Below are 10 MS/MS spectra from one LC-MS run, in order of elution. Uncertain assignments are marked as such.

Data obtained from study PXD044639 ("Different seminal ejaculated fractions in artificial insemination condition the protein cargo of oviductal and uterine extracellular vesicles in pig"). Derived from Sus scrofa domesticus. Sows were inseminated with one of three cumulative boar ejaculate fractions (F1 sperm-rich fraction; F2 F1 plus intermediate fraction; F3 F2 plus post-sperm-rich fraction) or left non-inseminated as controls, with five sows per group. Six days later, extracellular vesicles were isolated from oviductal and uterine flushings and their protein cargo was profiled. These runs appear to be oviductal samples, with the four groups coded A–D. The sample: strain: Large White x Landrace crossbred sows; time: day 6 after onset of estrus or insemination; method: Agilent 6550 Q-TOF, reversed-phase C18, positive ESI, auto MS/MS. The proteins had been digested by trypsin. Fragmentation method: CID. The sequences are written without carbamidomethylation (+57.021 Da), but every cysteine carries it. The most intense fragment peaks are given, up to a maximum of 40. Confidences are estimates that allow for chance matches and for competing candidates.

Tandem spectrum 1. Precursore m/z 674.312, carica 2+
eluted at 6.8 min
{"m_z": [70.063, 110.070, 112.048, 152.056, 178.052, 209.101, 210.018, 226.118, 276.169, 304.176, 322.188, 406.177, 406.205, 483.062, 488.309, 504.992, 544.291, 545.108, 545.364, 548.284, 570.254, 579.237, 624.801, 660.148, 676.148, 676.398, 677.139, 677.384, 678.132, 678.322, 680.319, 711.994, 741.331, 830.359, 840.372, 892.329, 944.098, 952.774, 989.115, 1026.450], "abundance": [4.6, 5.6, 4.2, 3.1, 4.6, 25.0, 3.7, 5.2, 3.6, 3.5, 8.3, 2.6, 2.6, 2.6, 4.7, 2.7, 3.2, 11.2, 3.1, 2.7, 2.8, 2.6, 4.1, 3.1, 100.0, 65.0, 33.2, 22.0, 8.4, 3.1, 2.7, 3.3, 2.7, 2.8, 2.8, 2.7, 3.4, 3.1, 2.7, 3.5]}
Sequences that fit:
#1 AHIDAYEANSTR (90%)
Interpreted peaks:
imm H	110.070
b2	209.101
y2	276.169
b3-H2O	304.176
b3	322.188
y5	548.284
y7	840.372
y9	1026.450

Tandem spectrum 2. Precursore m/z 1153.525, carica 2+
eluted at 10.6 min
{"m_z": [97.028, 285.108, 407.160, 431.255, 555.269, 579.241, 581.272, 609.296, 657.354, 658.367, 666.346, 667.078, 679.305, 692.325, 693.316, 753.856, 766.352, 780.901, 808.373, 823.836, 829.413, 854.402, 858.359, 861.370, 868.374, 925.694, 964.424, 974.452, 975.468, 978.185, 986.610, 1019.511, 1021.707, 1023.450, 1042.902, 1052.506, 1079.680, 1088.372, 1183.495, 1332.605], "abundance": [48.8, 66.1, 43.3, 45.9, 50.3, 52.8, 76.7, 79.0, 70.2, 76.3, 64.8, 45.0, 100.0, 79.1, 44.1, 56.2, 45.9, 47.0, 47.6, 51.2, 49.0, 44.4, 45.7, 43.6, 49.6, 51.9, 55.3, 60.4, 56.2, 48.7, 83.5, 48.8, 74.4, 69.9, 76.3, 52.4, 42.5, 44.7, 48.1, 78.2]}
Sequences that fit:
#1 TGQEYIPGQPPSSQSSDSSPTR (60%)
#2 something else (40%)
Interpreted peaks:
b5	579.241
b6	692.325
y9	964.424
b9	974.452
y13	1332.605

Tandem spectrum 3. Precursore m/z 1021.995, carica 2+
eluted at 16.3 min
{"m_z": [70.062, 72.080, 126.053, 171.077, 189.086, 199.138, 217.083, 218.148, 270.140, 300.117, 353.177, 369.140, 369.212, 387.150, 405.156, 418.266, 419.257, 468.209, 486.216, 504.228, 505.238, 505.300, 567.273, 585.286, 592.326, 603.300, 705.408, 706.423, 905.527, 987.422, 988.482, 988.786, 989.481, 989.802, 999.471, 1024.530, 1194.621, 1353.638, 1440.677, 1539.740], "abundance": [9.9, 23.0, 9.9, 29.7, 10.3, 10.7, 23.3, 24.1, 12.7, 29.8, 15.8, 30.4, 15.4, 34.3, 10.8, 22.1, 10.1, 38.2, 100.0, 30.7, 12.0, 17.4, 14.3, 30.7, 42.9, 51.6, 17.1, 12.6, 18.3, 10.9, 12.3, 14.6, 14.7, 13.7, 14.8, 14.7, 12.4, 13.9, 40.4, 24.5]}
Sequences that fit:
#1 DTTSVVSCCQSLLSSTVAK (99%)
Interpreted peaks:
imm V	72.080
a2	189.086
b2	217.083
y2	218.148
b3-H2O	300.117
b4-H2O	387.150
b4	405.156
y4	418.266
b5-H2O	486.216
b5	504.228
y5	505.300
b6-H2O	585.286
y6	592.326
b6	603.300
y7	705.408
y9	905.527
y12	1353.638
y13	1440.677
y14	1539.740

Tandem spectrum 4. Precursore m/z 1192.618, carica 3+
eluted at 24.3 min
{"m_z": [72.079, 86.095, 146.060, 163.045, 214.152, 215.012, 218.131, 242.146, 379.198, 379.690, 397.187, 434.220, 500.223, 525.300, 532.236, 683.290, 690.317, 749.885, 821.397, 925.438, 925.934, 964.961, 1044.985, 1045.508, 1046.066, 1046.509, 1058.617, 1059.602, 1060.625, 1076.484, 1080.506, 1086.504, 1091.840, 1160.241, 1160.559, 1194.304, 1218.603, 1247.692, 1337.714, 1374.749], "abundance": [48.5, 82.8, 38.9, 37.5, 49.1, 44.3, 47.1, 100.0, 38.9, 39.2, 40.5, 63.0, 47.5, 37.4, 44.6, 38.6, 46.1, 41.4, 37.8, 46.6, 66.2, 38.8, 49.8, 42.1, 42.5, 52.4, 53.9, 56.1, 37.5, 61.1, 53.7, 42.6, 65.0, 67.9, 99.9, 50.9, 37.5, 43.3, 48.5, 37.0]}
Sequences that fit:
#1 QIPFPSGTALQADSM[Oxidation]VSENVIQSTPVTTILSEAK (60%)
#2 something else (40%)
Interpreted peaks:
imm V	72.079
imm L/I	86.095
a2	214.152
b2	242.146
y4	434.220
y10	1058.617
y23++	1218.603
y13	1374.749

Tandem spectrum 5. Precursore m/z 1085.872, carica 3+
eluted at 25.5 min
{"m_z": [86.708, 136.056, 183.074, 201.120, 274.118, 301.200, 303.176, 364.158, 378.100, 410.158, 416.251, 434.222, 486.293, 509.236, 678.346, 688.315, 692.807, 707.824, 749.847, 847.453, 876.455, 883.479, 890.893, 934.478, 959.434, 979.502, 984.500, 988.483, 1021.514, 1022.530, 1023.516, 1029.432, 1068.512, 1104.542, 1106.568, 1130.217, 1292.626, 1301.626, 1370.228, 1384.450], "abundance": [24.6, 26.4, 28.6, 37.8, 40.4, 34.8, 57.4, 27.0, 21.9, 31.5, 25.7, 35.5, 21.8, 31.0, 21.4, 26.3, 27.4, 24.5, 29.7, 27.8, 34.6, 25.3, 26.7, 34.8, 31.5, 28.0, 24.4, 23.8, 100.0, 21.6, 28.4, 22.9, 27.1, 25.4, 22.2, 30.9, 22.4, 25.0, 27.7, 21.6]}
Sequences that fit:
#1 VQDSGSFIACGSQLGTATLLEVSSGLCTLQR (60%)
#2 something else (40%)
Interpreted peaks:
y2	303.176
y7	847.453
y8	934.478
y9	1021.514

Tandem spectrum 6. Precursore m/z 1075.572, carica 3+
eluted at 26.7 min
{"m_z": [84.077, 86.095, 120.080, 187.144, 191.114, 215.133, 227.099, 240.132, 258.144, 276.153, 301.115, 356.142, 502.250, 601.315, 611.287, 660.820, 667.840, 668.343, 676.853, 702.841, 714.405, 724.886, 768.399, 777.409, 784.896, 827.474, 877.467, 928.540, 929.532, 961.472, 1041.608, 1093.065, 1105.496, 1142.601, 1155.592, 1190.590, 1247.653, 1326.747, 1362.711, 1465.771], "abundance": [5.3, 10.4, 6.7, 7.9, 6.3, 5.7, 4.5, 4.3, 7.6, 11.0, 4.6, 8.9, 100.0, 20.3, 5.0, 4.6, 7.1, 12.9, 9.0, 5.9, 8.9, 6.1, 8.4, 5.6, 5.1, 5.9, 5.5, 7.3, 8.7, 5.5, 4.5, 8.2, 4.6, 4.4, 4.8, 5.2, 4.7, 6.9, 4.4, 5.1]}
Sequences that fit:
#1 TIFPHTAGANQTLLSFAQGDIITLLVPEEK (90%)
Interpreted peaks:
imm L/I	86.095
imm F	120.080
a2	187.144
y2-H2O	258.144
y2	276.153
QGD internal	301.115
PEE internal	356.142
y4	502.250
y5	601.315
b13-H2O++	667.840
b13-NH3++	668.343
b13++	676.853
y6	714.405
b14-NH3++	724.886
b7	768.399
y7	827.474
y8	928.540
y9	1041.608
b23-H2O++	1190.590
b24-NH3++	1247.653
y12	1326.747
b14	1465.771

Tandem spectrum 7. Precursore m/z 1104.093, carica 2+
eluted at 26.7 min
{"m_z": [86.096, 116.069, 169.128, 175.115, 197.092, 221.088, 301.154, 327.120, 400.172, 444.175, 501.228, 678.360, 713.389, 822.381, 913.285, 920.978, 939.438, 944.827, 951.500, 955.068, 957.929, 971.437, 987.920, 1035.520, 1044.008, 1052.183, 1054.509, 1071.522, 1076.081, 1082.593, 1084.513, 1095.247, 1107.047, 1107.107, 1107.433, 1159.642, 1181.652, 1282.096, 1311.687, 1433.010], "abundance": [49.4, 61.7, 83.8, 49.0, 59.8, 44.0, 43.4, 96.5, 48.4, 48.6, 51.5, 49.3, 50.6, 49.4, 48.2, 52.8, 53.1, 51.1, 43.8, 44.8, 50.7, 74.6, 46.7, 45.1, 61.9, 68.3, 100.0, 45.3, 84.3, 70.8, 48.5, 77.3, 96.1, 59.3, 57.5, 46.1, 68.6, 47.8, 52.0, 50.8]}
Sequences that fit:
#1 EALAQTVLAEVPTQLVSYFK (60%)
#2 GGHGRLAAGHRPGALRGGPGAQR selected as M+1 (10%)
#3 something else (30%)
Another sequence also explains some of the peaks.
Interpreted peaks (top candidate):
imm L/I	86.096
b7	713.389
y9	1082.593
y10	1181.652

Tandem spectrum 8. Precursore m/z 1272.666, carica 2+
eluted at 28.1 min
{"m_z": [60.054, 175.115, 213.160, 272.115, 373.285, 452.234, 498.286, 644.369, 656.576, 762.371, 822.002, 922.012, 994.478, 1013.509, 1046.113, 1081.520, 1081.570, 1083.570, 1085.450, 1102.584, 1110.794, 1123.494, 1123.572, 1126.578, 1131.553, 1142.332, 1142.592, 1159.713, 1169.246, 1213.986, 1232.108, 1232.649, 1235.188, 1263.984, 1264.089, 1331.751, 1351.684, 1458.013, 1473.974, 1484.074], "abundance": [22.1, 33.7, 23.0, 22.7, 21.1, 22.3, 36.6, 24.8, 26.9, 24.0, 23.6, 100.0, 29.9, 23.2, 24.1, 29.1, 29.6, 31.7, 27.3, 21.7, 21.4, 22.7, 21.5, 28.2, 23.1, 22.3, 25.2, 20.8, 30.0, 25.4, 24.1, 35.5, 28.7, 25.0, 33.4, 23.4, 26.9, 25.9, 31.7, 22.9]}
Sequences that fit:
#1 LVGDVLLATAFLSYSGPFNQEFR (60%)
#2 something else (40%)
Interpreted peaks:
b2	213.160
y8	994.478
y9	1081.520

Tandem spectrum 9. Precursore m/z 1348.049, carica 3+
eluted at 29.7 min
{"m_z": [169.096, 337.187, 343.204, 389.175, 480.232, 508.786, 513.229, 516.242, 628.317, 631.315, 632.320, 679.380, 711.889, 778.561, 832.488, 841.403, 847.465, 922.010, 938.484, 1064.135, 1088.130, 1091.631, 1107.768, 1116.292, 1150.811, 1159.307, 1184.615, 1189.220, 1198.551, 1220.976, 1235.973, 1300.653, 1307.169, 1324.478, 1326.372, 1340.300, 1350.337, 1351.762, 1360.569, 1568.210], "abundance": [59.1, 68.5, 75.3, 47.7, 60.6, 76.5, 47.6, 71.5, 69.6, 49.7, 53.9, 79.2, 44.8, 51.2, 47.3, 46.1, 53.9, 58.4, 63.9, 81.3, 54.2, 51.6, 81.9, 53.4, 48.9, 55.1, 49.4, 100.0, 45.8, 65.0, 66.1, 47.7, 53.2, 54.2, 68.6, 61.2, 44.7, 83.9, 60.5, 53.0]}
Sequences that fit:
#1 MRALVVDWLVQVHEYLGLAGDTLYLAVHLLDSYLR (50%)
#2 M[Oxidation]TQQHLKPTGPVGRPPRCAGSWPTTATKGVAVSVAGAPR selected as M+1 (10%)
#3 something else (40%)
Another sequence also explains some of the peaks.
Interpreted peaks (top candidate):
y8++	508.786

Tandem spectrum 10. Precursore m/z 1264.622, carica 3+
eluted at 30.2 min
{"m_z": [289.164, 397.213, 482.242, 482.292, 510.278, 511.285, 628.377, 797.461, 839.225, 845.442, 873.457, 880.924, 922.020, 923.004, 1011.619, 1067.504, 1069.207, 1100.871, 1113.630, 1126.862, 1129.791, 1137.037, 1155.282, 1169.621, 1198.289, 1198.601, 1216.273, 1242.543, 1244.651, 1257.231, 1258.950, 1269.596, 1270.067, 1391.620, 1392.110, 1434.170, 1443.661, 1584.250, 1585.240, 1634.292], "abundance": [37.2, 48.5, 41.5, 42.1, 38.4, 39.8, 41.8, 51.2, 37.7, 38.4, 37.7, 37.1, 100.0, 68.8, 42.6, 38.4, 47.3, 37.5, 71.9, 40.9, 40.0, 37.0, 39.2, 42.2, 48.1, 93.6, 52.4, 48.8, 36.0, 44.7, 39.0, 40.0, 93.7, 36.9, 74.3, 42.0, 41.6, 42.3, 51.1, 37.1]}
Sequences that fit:
#1 AIETLVGLLTDQPEEVLVNVVGALGECCQEHENR (60%)
#2 something else (40%)
Interpreted peaks:
y2	289.164
b4-H2O	397.213
b8	797.461
b10	1011.619
prec-NH3+++	1258.950
y22++	1269.596